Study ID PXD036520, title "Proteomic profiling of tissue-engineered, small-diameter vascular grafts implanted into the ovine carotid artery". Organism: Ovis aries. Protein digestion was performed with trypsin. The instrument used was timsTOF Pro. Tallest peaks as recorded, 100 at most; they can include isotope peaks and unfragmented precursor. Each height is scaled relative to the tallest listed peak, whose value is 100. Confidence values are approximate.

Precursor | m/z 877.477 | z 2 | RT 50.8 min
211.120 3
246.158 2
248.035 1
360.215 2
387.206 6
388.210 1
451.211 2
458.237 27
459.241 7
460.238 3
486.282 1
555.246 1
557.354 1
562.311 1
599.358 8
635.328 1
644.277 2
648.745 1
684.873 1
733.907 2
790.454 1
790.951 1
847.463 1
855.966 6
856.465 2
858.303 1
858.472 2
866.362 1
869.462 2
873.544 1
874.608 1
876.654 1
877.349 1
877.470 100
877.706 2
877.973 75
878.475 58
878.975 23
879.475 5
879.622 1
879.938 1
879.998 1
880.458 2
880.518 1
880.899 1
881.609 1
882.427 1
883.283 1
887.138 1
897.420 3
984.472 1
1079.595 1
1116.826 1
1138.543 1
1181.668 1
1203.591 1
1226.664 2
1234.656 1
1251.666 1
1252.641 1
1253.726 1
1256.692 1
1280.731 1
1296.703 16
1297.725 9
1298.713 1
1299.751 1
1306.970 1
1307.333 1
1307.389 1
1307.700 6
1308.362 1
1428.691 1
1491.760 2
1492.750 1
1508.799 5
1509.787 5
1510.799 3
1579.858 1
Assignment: [Carbamyl]-MLVVLLQANRDPDAR
Chance of being right: 85%
Other candidates: something unlisted, 15%
Chemical formula: C74H128N24O23S | Theoretical neutral mass: 1752.9305 Da | Intensity explained: 80% | Cleavages seen: 9 of 14 | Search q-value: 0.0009
Assignments: {"246.16": "y2", "458.24": "y4", "733.91": "y13^2+", "790.45": "y14^2+", "387.21": "b3", "486.28": "b4", "599.36": "b5", "1181.67": "b10", "1296.70": "b11", "1508.80": "b13", "1579.86": "b14", "555.25": "y5-H2O", "897.42": "y8-NH3", "1138.54": "y10-NH3", "1251.67": "y11-NH3", "1491.76": "b13-NH3", "877.47": "precursor^2+", "388.21": "b3 iso1", "459.24": "y4 iso1", "790.95": "y14^2+ iso1", "877.97": "precursor^2+ iso1", "878.48": "precursor^2+ iso2", "878.98": "precursor^2+ iso3"}